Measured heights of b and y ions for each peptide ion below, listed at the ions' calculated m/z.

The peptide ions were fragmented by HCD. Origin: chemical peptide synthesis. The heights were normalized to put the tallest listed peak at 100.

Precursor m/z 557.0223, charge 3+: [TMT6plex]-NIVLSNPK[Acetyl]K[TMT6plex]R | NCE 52
-----
344.213 [100] [b(1)+]
457.297 [71] [b(2)+]
556.366 [37] [b(3)+]
175.119 [30] [y(1)+]
669.450 [8] [b(4)+]
799.535 [4] [y(4)+]
756.482 [3] [b(5)+]
1000.610 [3] [y(6)+]
1113.694 [3] [y(7)+]
400.271 [2] [y(4)++]
870.525 [2] [b(6)+]
532.377 [1] [y(2)+]
913.578 [1] [y(5)+]
1212.763 [1] [y(8)+]
-----

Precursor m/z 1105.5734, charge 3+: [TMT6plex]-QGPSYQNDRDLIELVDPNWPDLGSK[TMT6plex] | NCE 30
-----
1037.026 [100] [b(16)++]
1242.668 [61] [y(9)+]
845.493 [29] [y(6)+]
633.413 [14] [y(4)+]
979.513 [14] [b(15)++]
376.276 [11] [y(1)+]
873.436 [11] [b(13)++]
358.229 [7] [b(1)+]
520.329 [7] [y(3)+]
695.831 [7] [b(10)++]
929.978 [7] [b(14)++]
1031.572 [7] [y(7)+]
1119.527 [7] [b(8)+]
1142.574 [7] [b(18)++]
1235.614 [7] [b(19)++]
1341.653 [7] [b(21)++]
808.915 [4] [b(12)++]
1085.552 [4] [b(17)++]
1098.597 [4] [y(17)++]
1357.695 [4] [y(10)+]
1358.693 [4] [y(21)++]
-----

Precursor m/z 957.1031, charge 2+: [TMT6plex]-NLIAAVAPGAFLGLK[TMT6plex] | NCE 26
-----
1031.645 [100] [y(8)+]
882.561 [95] [b(7)+]
811.524 [67] [b(6)+]
1102.682 [64] [y(9)+]
570.381 [46] [b(3)+]
712.456 [40] [b(5)+]
1343.825 [31] [y(12)+]
641.418 [30] [b(4)+]
457.297 [24] [b(2)+]
1201.751 [22] [y(10)+]
1272.788 [20] [y(11)+]
376.276 [17] [y(1)+]
546.381 [15] [y(3)+]
1456.909 [11] [y(13)+]
344.213 [10] [b(1)+]
659.465 [8] [y(4)+]
806.534 [7] [y(5)+]
934.592 [5] [y(7)+]
1367.825 [5] [b(12)+]
1107.672 [4] [b(10)+]
1537.930 [4] [b(14)+]
489.360 [3] [y(2)+]
1254.741 [3] [b(11)+]
1569.993 [3] [y(14)+]
516.326 [2] [y(8)++]
1424.846 [2] [b(13)+]
1036.635 [1] [b(9)+]
-----

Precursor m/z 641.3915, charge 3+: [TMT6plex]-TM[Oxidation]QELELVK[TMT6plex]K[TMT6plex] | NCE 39
-----
376.276 [100] [y(1)+]
473.347 [84] [y(4)++]
331.218 [56] [b(1)+]
594.410 [51] [y(6)++]
733.534 [43] [y(2)+]
416.805 [34] [y(3)++]
367.270 [27] [y(2)++]
722.961 [25] [y(8)++]
537.868 [23] [y(5)++]
832.602 [23] [y(3)+]
658.931 [19] [y(7)++]
1074.729 [14] [y(5)+]
735.354 [13] [b(4)+]
945.686 [13] [y(4)+]
977.481 [10] [b(6)+]
478.253 [9] [b(2)+]
606.312 [8] [b(3)+]
773.949 [8] [b(9)++]
848.439 [6] [b(5)+]
1187.813 [5] [y(6)+]
796.478 [4] [y(9)++]
1316.855 [4] [y(7)+]
1090.565 [3] [b(7)+]
1189.634 [3] [b(8)+]
-----

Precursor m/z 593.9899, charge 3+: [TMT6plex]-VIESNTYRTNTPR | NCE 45
-----
329.239 [100] [b(1)+]
175.119 [81] [y(1)+]
442.323 [76] [b(2)+]
571.365 [75] [b(3)+]
588.310 [65] [y(5)+]
272.172 [48] [y(2)+]
658.397 [39] [b(4)+]
772.440 [38] [b(5)+]
487.262 [19] [y(4)+]
704.375 [16] [b(10)++]
605.302 [14] [y(10)++]
873.488 [13] [b(6)+]
373.219 [9] [y(3)+]
803.425 [8] [b(12)++]
726.365 [7] [y(12)++]
1036.551 [7] [b(7)+]
596.830 [6] [b(8)++]
454.241 [4] [y(7)++]
561.786 [4] [y(9)++]
669.823 [4] [y(11)++]
504.765 [3] [y(8)++]
1008.522 [3] [y(8)+]
244.135 [2] [y(4)++]
372.709 [2] [y(6)++]
647.354 [2] [b(9)++]
754.899 [2] [b(11)++]
-----

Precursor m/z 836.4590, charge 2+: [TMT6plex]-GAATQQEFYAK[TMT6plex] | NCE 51
-----
358.229 [100] [b(2)+]
287.192 [82] [b(1)+]
429.266 [70] [b(3)+]
530.314 [34] [b(4)+]
658.372 [25] [b(5)+]
376.276 [20] [y(1)+]
447.313 [14] [y(2)+]
786.431 [14] [b(6)+]
610.376 [5] [y(3)+]
915.473 [5] [b(7)+]
757.445 [3] [y(4)+]
-----

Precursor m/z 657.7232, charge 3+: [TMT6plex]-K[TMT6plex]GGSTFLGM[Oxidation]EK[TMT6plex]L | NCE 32
-----
518.813 [100] [b(6)++]
575.355 [90] [b(7)++]
603.866 [50] [b(8)++]
445.279 [40] [b(5)++]
489.360 [30] [y(2)+]
822.459 [30] [y(5)+]
618.402 [20] [y(3)+]
394.755 [10] [b(4)++]
-----

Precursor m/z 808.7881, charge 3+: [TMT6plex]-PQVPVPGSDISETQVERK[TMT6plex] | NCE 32
-----
837.947 [100] [y(13)++]
936.007 [92] [y(15)++]
554.350 [81] [b(3)+]
659.880 [55] [y(9)++]
750.471 [47] [b(5)+]
455.282 [40] [b(2)+]
495.301 [22] [y(6)++]
266.692 [19] [y(2)++]
1106.604 [15] [b(9)+]
376.276 [13] [y(1)+]
985.541 [13] [y(16)++]
603.338 [4] [y(8)++]
651.403 [4] [b(4)+]
1674.886 [4] [y(13)+]
760.488 [3] [y(4)+]
887.481 [3] [y(14)++]
-----